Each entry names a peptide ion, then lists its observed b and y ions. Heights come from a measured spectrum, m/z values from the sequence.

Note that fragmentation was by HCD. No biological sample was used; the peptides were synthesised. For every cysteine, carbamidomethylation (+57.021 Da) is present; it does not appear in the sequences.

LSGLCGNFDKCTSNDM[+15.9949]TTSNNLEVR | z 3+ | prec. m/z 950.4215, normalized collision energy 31
(175.119, 360) = y1
(201.123, 160) = b2
(258.145, 380) = b3
(274.187, 450) = y2
(371.229, 120) = b4
(403.230, 330) = y3
(516.314, 170) = y4
(531.260, 50) = b5
(630.357, 210) = y5
(744.400, 370) = y6
(831.432, 959) = y7
(932.480, 999) = y8
(943.423, 100) = y16(2+)
(964.419, 60) = b9
(1000.936, 100) = y17(2+)
(1033.527, 739) = y9
(1074.470, 100) = y18(2+)
(1131.492, 60) = y19(2+)
(1160.002, 120) = y20(2+)
(1180.563, 200) = y10
(1240.018, 170) = y21(2+)
(1252.545, 50) = b11
(1295.590, 140) = y11
(1296.560, 80) = y22(2+)
(1353.593, 60) = b12
(1409.633, 100) = y12
(1496.665, 110) = y13
(1597.712, 50) = y14
(1757.743, 50) = y15

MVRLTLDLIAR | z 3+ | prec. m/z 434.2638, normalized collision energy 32
(175.119, 509) = y1
(231.116, 50) = b2
(246.156, 629) = y2
(359.240, 999) = y3
(387.217, 110) = b3
(472.324, 609) = y4
(500.301, 120) = b4
(535.838, 200) = y9(2+)
(585.372, 370) = y10(2+)
(587.351, 879) = y5
(601.349, 529) = b5
(700.435, 110) = y6
(714.433, 160) = b6
(801.483, 50) = y7
(829.460, 799) = b7
(914.567, 40) = y8
(942.544, 90) = b8

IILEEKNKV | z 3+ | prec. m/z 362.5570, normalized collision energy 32
(118.086, 230) = y1
(227.175, 559) = b2
(246.181, 330) = y2
(309.184, 30) = y5(2+)
(360.224, 490) = y3
(373.706, 70) = y6(2+)
(430.248, 460) = y7(2+)
(486.790, 50) = y8(2+)
(488.319, 460) = y4
(617.362, 569) = y5
(746.404, 999) = y6
(859.488, 410) = y7

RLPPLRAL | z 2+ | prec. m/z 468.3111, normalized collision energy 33
(132.102, 80) = y1
(203.139, 100) = y2
(232.653, 50) = b4(2+)
(270.192, 330) = b2
(285.192, 20) = y5(2+)
(333.719, 250) = y6(2+)
(359.240, 40) = y3
(367.245, 480) = b3
(402.764, 60) = b7(2+)
(464.298, 60) = b4
(472.324, 20) = y4
(569.377, 200) = y5
(577.382, 190) = b5
(666.430, 999) = y6
(779.514, 300) = y7